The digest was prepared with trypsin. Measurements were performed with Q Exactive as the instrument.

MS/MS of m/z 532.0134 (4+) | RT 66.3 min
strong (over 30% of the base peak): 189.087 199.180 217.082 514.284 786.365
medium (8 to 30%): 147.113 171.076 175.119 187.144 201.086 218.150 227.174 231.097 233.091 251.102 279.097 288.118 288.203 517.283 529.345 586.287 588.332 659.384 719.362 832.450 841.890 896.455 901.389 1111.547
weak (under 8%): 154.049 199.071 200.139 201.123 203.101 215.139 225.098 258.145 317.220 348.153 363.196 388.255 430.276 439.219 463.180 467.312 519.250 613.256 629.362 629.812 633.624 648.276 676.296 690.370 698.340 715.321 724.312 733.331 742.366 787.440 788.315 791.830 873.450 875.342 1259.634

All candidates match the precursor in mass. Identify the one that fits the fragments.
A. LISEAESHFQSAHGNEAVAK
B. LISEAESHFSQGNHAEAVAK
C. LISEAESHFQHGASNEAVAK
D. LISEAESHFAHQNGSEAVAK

LISEAESHFSQGNHAEAVAK, choice B.

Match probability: 99%
Assigned peaks: 147.113 is y1; 218.150 is y2; 317.220 is y3; 388.255 is y4; 588.332 is y6; 363.196 is y7(2+); 896.455 is y9; 1111.547 is y11; 629.812 is y12(2+); 698.340 is y13(2+); 841.890 is y16(2+); 633.624 is y18(3+); 227.174 is b2; 514.284 is b5; 200.139 is y2-H2O; 201.123 is y2-NH3; 199.180 is a2; 288.118 is int SEA